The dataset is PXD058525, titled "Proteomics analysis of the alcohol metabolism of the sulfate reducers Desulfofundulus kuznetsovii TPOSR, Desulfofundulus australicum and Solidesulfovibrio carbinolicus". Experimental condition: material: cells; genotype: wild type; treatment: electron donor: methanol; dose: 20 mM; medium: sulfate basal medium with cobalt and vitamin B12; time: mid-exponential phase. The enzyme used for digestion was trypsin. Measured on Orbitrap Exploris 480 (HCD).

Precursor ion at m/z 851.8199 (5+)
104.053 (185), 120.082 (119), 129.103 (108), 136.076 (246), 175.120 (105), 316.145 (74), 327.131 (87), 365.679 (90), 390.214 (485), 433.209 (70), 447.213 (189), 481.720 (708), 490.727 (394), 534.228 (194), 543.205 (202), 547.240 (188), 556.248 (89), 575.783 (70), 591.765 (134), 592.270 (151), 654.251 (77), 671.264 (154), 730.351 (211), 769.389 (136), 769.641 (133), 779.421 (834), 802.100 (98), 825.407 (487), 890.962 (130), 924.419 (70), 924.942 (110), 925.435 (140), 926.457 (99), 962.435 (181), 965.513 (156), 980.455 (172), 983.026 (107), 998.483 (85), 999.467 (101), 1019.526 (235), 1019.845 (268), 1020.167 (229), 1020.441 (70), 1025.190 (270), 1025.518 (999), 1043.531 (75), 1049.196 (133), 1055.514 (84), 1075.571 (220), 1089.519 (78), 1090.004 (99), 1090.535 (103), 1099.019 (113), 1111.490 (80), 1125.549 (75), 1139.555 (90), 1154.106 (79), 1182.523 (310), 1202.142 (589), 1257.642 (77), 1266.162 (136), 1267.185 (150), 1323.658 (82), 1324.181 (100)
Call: HHQMPVYSMAPDNTDQPGVWQERPVEFLSVPEQLHR
Match confidence: strong
Modifications: none
Elemental formula: C188H280N54O56S2
Calculated monoisotopic mass: 4254.0164 Da
Precursor error: +11.0 ppm
Intensity explained: 58%
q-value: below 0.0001
Protein match: Phage repressor protein (C3Y92_11350, A0A4P6HKM5)
Protein positions: 104-139
Neutral mass: 4254.063 Da
Order not fixed by the main ion series: H1-M4, P11-D15, P17-V19, W20-L28, S29-V30, P31-H35
Matched peaks:
* 175.12 = y1 +R
* 779.42 = y6
* 390.21 = y6^2+
* 965.51 = y8 +SV
* 1075.57 = y17^2+
* 1202.14 = y20^2+ +PGV
* 1266.16 = y21^2+ +Q
* 1025.19 = y26^3+
* 534.23 = b4
* 316.15 = b5^2+ +P
* 730.35 = b6 +V
* 365.68 = b6^2+
* 447.21 = b7^2+ +Y
* 980.46 = b8 +S
* 490.73 = b8^2+
* 1111.49 = b9 +M
* 556.25 = b9^2+
* 1182.52 = b10 +A
* 591.77 = b10^2+
* 1257.64 = y21-NH3^2+
* 962.44 = b8-H2O
* 481.72 = b8-H2O^2+
* 547.24 = b9-H2O^2+
* 327.13 = internal PDN
* 543.21 = internal PDNTD
* 671.26 = internal PDNTDQ
* 104.05 = M immonium
* 120.08 = F immonium
* 136.08 = Y immonium
* 592.27 = b10^2+ isotope